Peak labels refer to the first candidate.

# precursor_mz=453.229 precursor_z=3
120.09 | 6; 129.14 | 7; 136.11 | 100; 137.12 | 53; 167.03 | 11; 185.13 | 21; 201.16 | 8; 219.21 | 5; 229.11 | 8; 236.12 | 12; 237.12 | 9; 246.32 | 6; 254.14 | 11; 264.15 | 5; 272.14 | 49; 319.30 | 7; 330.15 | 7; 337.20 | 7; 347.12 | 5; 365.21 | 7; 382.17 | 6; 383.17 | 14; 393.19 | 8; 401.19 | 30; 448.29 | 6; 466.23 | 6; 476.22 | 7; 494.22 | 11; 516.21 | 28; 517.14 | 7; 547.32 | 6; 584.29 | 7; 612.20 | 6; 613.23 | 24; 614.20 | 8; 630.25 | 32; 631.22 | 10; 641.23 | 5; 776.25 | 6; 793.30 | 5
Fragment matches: 185.13 y1 +R[+10.0083], 272.14 y2 +S, 401.19 y3 +E, 201.16 y3 2+, 516.21 y4 +D, 630.25 y5 +N, 793.30 y6 +Y, 236.12 b2 +VK[+8.0142], 167.03 y1-H2O, 254.14 y2-H2O, 383.17 y3-H2O, 612.20 y5-H2O, 613.23 y5-NH3, 776.25 y6-NH3, 219.21 b2-NH3, 547.32 b5-H2O, 136.11 imm Y, 517.14 y4 isotope, 614.20 y5-NH3 isotope, 631.22 y5 isotope
Candidate sequences:
1. VK[+8.0142]VETYNDESR[+10.0083] (98%)
Elemental formula: C44[13C]12H90N10[15N]6O22
Monoisotopic mass: 1356.6640 Da
Source protein: Replication protein A 70 kDa DNA-binding subunit (RPA1, P27694)
Position in protein: 576-586

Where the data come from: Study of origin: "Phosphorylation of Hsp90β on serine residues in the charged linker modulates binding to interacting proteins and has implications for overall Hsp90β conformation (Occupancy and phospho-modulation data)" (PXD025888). Material from Homo sapiens was analysed. For these measurements the instrument was Orbitrap Fusion. Fragment tolerance: 0.5 m/z.